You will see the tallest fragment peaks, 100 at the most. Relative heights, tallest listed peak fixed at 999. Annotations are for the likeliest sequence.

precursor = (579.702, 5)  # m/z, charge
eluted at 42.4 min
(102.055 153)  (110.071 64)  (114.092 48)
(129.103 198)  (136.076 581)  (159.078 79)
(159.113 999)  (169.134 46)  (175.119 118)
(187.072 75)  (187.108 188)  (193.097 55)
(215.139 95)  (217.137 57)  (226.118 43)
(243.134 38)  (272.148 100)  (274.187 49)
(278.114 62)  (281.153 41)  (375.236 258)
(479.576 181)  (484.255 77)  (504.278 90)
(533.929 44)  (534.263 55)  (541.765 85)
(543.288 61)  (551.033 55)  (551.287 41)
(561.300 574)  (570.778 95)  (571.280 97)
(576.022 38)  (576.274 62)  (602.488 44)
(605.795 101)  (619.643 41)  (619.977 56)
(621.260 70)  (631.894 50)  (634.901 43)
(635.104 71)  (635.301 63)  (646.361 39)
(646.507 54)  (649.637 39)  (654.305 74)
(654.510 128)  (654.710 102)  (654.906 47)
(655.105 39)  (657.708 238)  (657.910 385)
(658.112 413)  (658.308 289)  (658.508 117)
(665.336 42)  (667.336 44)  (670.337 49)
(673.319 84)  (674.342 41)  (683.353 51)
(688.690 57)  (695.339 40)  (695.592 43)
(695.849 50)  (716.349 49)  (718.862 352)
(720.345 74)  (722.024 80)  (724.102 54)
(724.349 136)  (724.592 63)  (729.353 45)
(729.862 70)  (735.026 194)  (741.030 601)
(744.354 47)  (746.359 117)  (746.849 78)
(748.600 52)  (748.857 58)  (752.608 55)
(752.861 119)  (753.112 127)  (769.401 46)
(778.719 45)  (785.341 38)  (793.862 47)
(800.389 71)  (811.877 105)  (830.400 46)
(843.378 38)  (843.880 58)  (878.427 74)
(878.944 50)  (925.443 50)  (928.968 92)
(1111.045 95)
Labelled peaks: 175.119 y1 +R, 274.187 y2 +V, 375.236 y3 +T, 504.278 y4 +E, 561.300 y5 +G, 281.153 y5++, 665.336 y12++, 729.862 y13++ +E, 243.134 b2 +EL, 683.353 b12++, 722.024 b19+++, 1111.045 b20++ +G, 741.030 b20+++, 778.719 b21+++ +I, 543.288 y5-H2O, 272.148 y5-H2O++, 674.342 b12-H2O++, 102.055 a1, 215.139 a2
Top candidate: ELEAKKPSQPQEAEERPSEGIGETVR [probable]
Mods: none
Chemical formula: C121H200N36O46
Monoisotopic mass: 2893.4417 Da
Cleavages seen: 11 of 25
Neutral mass: 2893.474 Da

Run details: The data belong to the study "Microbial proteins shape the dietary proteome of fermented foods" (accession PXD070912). Sample conditions: material: tempeh; extract: SDS lysate, S-Trap tryptic peptides. Protease: trypsin. Spectra were recorded on Orbitrap Exploris 480 using HCD fragmentation.